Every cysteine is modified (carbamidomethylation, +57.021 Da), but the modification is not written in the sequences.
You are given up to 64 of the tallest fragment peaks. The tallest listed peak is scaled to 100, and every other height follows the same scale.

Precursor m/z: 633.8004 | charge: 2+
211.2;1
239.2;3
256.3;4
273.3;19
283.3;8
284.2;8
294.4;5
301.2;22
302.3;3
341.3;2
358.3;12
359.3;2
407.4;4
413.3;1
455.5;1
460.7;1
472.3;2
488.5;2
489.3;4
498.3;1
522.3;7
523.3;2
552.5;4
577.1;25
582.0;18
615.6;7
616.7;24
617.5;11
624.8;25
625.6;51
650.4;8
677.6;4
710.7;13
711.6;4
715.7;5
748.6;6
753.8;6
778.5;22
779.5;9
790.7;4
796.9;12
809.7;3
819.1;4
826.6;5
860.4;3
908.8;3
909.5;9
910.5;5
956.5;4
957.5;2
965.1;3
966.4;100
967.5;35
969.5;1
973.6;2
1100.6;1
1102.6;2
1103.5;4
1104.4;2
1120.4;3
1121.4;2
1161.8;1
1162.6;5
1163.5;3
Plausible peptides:
1. NWGMQQDLFK 0.99
Monoisotopic mass: 1265.5863 Da
Intensity explained: 62%
Bonds covered: 9 of 9
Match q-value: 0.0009
Precursor neutral mass: 1265.586 Da
Stretches of unproven order: none
Annotation:
  273.3 a2
  283.3 b2-18
  284.2 b2-17
  294.4 y2
  301.2 b2
  358.3 b3
  359.3 b3 isotope
  407.4 y3
  472.3 b4-17
  489.3 b4
  522.3 y4
  523.3 y4 isotope
  577.1 y9(2+)
  624.8 prec-18(2+)
  650.4 y5
  778.5 y6
  779.5 y6 isotope
  860.4 b7
  909.5 y7
  910.5 y7 isotope
  956.5 b8-17
  957.5 b8-17 isotope
  966.4 y8
  967.5 y8 isotope
  973.6 b8
  1102.6 b9-18
  1103.5 b9-17
  1104.4 b9-17 isotope
  1120.4 b9
  1121.4 b9 isotope

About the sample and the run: The study's record names Synechococcus sp. and Picosynechococcus sp. PCC 7002. Experimental condition: strain: PCC 7002; material: cells; medium: A+ medium, 37 °C, continuous light; treatment: biotin-phenol 2.5 mM 30 min then H2O2 10 mM 1 min (APEX2 labelling); extract: streptavidin enrichment of biotinylated proteins, on-bead trypsin digest. The peptides come from proteins digested with trypsin. For these measurements the instrument was Q Exactive HF-X. Expect fragment mass errors of up to 0.5 m/z.